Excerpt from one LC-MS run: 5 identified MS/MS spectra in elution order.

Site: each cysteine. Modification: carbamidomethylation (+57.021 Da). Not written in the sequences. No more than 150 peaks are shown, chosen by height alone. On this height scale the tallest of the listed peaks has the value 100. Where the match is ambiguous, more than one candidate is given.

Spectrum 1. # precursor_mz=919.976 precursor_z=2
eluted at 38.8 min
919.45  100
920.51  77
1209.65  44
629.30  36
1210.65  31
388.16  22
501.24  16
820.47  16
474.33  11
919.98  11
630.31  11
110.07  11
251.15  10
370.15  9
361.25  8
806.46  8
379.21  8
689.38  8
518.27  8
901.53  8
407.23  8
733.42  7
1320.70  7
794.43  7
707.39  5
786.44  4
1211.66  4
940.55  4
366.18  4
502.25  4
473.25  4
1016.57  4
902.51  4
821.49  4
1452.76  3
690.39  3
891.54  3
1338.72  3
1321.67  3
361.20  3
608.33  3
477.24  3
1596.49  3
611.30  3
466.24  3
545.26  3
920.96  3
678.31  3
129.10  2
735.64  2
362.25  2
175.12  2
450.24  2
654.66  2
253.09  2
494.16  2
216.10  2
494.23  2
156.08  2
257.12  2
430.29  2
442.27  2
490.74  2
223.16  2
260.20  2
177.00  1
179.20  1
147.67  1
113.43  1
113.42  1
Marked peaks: 1209.65 = y11, 629.30 = b5, 1210.65 = y11 iso1, 388.16 = b3, 501.24 = b4, 474.33 = y4, 630.31 = b5 iso1, 110.07 = immonium H, 251.15 = int(HL), 370.15 = b3-H2O, 361.25 = y3, 379.21 = int(HLQ), 1320.70 = y12-NH3, 794.43 = y14++, 940.55 = y8, 366.18 = int(DHL), 502.25 = b4 iso1, 473.25 = a4, 611.30 = b5-H2O, 466.24 = int(SHLQ), 129.10 = y1-H2O, 362.25 = y3 iso1, 253.09 = int(DH), 223.16 = int(HL-CO), 260.20 = y2
Possible sequences:
- YSHLQPGDHLTDITLK at M+1	highly likely

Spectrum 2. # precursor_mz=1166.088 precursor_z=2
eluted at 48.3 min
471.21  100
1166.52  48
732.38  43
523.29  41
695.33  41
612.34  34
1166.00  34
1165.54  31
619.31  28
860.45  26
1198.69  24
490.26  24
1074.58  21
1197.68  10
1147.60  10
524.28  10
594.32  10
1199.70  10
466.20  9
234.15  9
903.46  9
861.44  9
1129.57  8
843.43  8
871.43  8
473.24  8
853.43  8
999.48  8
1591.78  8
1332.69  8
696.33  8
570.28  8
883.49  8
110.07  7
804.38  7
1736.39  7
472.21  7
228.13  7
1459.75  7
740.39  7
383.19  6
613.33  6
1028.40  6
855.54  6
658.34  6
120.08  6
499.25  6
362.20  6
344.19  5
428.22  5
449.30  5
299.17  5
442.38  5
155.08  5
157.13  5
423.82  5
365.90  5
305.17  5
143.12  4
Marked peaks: 732.38 = y6, 523.29 = b5-H2O, 612.34 = b6, 619.31 = y5, 860.45 = y7, 490.26 = y4, 1074.58 = y9, 524.28 = b5-NH3, 594.32 = b6-H2O, 234.15 = y2, 843.43 = y7-NH3, 871.43 = b8, 473.24 = y4-NH3, 853.43 = b8-H2O, 999.48 = b9, 228.13 = int(LN), 1459.75 = y12, 740.39 = b7, 499.25 = int(QLEQ), 362.20 = y3, 344.19 = y3-H2O, 428.22 = b4
Possible sequences:
- EALNLAQMQEQTLQLEQQSK at M+1	highly likely

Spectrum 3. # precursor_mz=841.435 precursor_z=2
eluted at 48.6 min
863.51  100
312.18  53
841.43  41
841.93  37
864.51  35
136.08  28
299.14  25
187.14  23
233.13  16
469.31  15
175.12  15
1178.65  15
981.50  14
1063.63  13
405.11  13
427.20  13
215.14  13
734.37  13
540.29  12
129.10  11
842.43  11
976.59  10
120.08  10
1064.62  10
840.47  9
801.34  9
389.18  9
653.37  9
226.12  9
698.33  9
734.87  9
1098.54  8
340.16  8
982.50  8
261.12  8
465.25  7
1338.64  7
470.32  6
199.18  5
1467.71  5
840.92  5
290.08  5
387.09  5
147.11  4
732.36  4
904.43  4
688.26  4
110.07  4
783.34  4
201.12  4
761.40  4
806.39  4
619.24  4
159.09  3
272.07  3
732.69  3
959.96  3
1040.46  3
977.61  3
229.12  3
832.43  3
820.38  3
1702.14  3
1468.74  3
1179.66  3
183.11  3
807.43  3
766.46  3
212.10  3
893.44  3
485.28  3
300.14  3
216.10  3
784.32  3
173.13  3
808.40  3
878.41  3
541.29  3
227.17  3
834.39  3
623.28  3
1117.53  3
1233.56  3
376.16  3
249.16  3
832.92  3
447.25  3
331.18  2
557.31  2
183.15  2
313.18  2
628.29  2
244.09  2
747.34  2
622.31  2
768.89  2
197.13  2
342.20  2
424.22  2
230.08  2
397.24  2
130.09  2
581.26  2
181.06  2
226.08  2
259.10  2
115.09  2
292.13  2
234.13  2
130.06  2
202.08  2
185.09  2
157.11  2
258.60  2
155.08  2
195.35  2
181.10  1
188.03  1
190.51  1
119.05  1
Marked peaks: 863.51 = y7, 312.18 = y2, 841.43 = prec++, 841.93 = prec++ iso1, 864.51 = y7 iso1, 187.14 = a2, 175.12 = y1, 1178.65 = y10, 1063.63 = y9, 405.11 = int(CQ[+0.9840]D), 427.20 = y3, 215.14 = b2, 734.37 = y12++, 540.29 = y4, 842.43 = prec++ iso2, 976.59 = y8, 801.34 = b7-H2O, 653.37 = y5, 734.87 = y12++ iso1, 199.18 = int(LL-CO), 1467.71 = y12, 290.08 = int(CQ[+0.9840]), 688.26 = b6-H2O, 110.07 = immonium H, 201.12 = int(SL), 619.24 = b5, 229.12 = int(LD), 832.43 = prec-H2O++, 1179.66 = y10 iso1, 183.11 = int(SL-H2O), 766.46 = y6, 173.13 = int(SL-CO), 541.29 = y4 iso1, 227.17 = int(LL), 832.92 = prec-NH3++, 313.18 = y2 iso1, 197.13 = b2-H2O, 342.20 = int(LLD), 157.11 = y1-H2O
Possible sequences:
- TICQ[+0.9840]DSLPLLLDHR	almost certain

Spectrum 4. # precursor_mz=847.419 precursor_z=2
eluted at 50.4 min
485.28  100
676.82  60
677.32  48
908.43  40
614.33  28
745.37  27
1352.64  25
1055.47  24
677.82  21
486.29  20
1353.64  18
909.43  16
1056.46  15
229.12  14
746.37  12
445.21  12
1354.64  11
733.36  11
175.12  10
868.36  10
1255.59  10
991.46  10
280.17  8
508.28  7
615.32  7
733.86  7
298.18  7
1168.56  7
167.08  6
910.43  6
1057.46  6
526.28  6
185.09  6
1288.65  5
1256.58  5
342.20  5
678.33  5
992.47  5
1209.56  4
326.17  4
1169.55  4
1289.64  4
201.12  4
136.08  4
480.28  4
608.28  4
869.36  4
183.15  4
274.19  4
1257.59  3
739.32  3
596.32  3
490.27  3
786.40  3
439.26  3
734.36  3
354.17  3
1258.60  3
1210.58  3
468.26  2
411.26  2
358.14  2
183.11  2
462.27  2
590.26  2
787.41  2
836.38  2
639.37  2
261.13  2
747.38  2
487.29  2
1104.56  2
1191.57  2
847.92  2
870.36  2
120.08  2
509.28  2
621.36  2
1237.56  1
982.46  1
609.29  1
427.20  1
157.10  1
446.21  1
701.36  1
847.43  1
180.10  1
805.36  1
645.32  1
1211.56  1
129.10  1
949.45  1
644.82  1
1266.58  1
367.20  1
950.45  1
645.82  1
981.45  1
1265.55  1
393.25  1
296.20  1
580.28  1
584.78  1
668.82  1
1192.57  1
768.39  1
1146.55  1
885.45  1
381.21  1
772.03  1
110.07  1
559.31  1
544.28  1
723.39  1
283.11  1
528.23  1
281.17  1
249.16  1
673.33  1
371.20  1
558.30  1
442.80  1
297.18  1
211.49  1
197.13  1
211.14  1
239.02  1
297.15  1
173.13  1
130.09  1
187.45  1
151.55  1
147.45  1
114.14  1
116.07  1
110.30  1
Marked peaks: 485.28 = y4, 676.82 = y11++, 677.32 = y11++ iso1, 908.43 = y7, 614.33 = y5, 745.37 = y6, 1352.64 = y11, 1055.47 = y8, 677.82 = y11++ iso2, 486.29 = y4 iso1, 1353.64 = y11 iso1, 909.43 = y7 iso1, 1056.46 = y8 iso1, 229.12 = b2, 746.37 = y6 iso1, 445.21 = int(PSLM[+15.9949]), 1354.64 = y11 iso2, 733.36 = y12++, 175.12 = y1, 1255.59 = y10, 991.46 = y8-CH4SO, 280.17 = int(IPS-H2O), 508.28 = b5-H2O, 733.86 = y12++ iso1, 298.18 = int(IPS), 167.08 = int(PS-H2O), 910.43 = y7 iso2, 1057.46 = y8 iso2, 526.28 = b5, 185.09 = int(PS), 1256.58 = y10 iso1, 342.20 = b3, 678.33 = y11++ iso3, 992.47 = y8-CH4SO iso1, 1209.56 = b10, 326.17 = int(DIP), 201.12 = a2, 136.08 = immonium Y, 608.28 = int(PSLM[+15.9949]Y), 183.15 = int(IP-CO), 274.19 = y2, 1257.59 = y10 iso2, 739.32 = int(PSLM[+15.9949]YM), 596.32 = y5-H2O, 439.26 = b4, 734.36 = y12++ iso2, 1258.60 = y10 iso3, 468.26 = y4-NH3, 411.26 = a4, 358.14 = int(MEP), 639.37 = b6, 261.13 = int(LM[+15.9949]), 747.38 = y6 iso2, 487.29 = y4 iso2, 509.28 = b5-H2O iso1, 621.36 = b6-H2O, 1237.56 = y10-H2O, 157.10 = int(PS-CO), 446.21 = int(PSLM[+15.9949]) iso1, 701.36 = y12-CH4SO++, 645.32 = y11-CH4SO++ iso1, 644.82 = y11-CH4SO++, 584.78 = y9++, 528.23 = y8++, 281.17 = int(IPS-H2O) iso1, 371.20 = y3-NH3, 211.14 = int(IP)
Possible sequences:
- IDIPSLM[+15.9949]YMEPNVR	almost certain

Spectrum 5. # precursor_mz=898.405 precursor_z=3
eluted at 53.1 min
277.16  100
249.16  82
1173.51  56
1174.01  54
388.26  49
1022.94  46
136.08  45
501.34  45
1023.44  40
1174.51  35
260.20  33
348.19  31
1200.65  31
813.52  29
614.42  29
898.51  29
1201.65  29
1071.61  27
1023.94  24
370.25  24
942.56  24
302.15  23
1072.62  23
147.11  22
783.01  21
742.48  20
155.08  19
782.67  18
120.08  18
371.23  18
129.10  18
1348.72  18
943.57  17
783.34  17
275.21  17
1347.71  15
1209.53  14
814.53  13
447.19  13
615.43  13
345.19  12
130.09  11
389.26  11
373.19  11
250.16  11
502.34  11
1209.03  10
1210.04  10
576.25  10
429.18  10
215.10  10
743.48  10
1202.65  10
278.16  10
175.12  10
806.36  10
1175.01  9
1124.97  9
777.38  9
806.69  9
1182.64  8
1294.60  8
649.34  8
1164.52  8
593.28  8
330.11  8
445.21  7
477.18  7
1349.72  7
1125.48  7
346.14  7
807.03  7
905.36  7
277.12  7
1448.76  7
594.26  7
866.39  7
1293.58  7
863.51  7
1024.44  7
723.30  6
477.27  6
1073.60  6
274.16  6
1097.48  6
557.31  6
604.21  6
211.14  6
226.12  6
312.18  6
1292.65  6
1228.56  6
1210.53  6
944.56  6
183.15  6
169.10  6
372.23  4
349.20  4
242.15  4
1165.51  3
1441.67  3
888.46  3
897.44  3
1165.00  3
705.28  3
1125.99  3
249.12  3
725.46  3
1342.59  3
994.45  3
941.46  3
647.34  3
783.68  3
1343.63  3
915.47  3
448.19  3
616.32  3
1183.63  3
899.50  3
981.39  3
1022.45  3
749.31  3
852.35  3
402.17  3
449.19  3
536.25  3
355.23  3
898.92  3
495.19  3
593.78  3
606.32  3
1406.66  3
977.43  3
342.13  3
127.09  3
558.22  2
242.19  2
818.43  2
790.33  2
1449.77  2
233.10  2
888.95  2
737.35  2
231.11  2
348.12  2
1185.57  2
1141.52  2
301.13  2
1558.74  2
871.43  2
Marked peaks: 277.16 = b2, 249.16 = a2, 1173.51 = y20++, 1174.01 = y20++ iso1, 1022.94 = y17++, 136.08 = immonium Y, 1023.44 = y17++ iso1, 1174.51 = y20++ iso2, 348.19 = b3, 1023.94 = y17++ iso2, 302.15 = int(PGF), 147.11 = y1, 783.01 = y20+++ iso1, 782.67 = y20+++, 120.08 = immonium F, 129.10 = y1-H2O, 783.34 = y20+++ iso2, 275.21 = y2, 1209.53 = y21++ iso1, 130.09 = y1-NH3, 373.19 = int(APGF), 250.16 = a2 iso1, 1209.03 = y21++, 1210.04 = y21++ iso2, 278.16 = b2 iso1, 806.36 = y21+++, 1175.01 = y20++ iso3, 1124.97 = y19++, 806.69 = y21+++ iso1, 649.34 = b6, 330.11 = int(MES-H2O), 1125.48 = y19++ iso1, 346.14 = int(MVD), 807.03 = y21+++ iso2, 866.39 = y7, 1024.44 = y17++ iso3, 477.27 = y4, 226.12 = int(APG), 1228.56 = y10, 1210.53 = y21++ iso3, 349.20 = b3 iso1, 1165.00 = y20-NH3++, 1125.99 = y19++ iso2, 994.45 = y8, 783.68 = y20+++ iso3, 606.32 = y5, 977.43 = y8-NH3, 737.35 = y6, 348.12 = int(MES), 1141.52 = y9
Possible sequences:
- IYAPGFPCMVDVN[+0.9840]SFQEMESDKK	almost certain

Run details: The sample was taken from Homo sapiens. Digestion: trypsin. Fragmentation was done with HCD.